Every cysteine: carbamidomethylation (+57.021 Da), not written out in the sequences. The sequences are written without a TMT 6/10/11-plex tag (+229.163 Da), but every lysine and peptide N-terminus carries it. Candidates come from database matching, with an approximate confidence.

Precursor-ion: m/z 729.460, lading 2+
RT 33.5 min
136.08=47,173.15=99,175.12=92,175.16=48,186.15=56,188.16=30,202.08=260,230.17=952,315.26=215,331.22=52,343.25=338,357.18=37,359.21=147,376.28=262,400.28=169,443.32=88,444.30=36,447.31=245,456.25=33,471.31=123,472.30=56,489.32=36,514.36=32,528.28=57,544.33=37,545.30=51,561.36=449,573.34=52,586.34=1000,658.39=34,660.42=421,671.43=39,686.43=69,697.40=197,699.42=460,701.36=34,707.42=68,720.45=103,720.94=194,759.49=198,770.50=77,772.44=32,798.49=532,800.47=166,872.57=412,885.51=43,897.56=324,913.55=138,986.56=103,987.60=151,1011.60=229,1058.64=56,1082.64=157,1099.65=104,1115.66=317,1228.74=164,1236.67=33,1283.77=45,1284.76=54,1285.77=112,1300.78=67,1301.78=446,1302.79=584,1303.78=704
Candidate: LGADLVVNAK
Assignment confidence: high, 99%
Modifications: only the fixed ones; Formula: C60[13C]8H118N14[15N]2O18; Bond coverage: 9 of 9; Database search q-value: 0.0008; Neutral mass: 1456.905 Da
Peak identities:
tag ion 230.17
a1 315.26
b1 343.25
internal GADL 357.18
y1 376.28
b2 400.28
a3 443.32
y2 447.31
b3 471.31
y3-NH3 544.33
y3 561.36
b4 586.34
y4 660.42
a5 671.43
b5 699.42
p-H2O(2+) 720.45
p-NH3(2+) 720.94
y5 759.49
a6 770.50
b6 798.49
y6 872.57
b7 897.56
y7 987.60
b8 1011.60
y8 1058.64
b9 1082.64
y9 1115.66

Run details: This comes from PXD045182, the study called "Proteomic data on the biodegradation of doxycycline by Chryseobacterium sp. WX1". Source organism: Chryseobacterium sp. P567. Sample details: strain: WX1; material: cells; time: 24 h; medium: doxycycline degradation medium. Digest: trypsin. Instrument: Orbitrap Exploris 480 (fragmentation by HCD).